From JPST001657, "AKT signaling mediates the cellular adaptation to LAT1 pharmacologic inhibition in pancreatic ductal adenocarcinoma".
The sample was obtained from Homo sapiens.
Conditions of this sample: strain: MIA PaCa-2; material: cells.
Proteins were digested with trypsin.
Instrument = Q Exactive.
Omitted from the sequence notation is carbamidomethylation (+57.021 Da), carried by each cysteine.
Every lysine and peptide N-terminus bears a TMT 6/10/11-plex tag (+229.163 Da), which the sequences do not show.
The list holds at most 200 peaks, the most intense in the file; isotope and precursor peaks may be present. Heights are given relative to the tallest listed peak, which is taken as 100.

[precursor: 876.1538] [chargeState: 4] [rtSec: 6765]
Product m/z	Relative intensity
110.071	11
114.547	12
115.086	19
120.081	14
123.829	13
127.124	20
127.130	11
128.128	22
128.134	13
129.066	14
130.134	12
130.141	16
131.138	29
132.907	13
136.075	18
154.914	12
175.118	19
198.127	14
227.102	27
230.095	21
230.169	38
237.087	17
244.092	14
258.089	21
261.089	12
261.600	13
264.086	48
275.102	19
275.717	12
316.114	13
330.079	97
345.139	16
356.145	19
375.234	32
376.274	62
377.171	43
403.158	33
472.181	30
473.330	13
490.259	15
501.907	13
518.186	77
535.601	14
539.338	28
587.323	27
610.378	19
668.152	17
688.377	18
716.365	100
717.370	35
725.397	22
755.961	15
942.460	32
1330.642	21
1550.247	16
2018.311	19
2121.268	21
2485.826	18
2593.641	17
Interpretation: EEVEPEEAEEGISEQPCPADTEVVEDSLR - 0.90
Modifications: only the fixed ones
Molecular formula: C142[13C]4H230N35[15N]O61S
Theoretical neutral mass: 3500.5827 Da
Matched intensity: 31%
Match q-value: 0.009
From protein: Thioredoxin-related transmembrane protein 4 (TMX4, Q9H1E5)
Position in protein: 310-338
Precursor neutral mass: 3500.586 Da
Order not fixed by the main ion series: E1-V3, P5-E6, E7-C17, P18-E25, S27-L28
Marked peaks:
y1 +R: 175.118
y3 +SL: 375.234
y4 +D: 490.259
y12: 1330.642
b3 +EEV: 587.323
b4 +E: 716.365
b6 +PE: 942.460
cleaved tag: 230.169
tag reporter: 127.124
tag reporter: 127.130
tag reporter: 128.128
tag reporter: 128.134
tag reporter: 130.134
tag reporter: 130.141
tag reporter: 131.138
b4+i: 717.370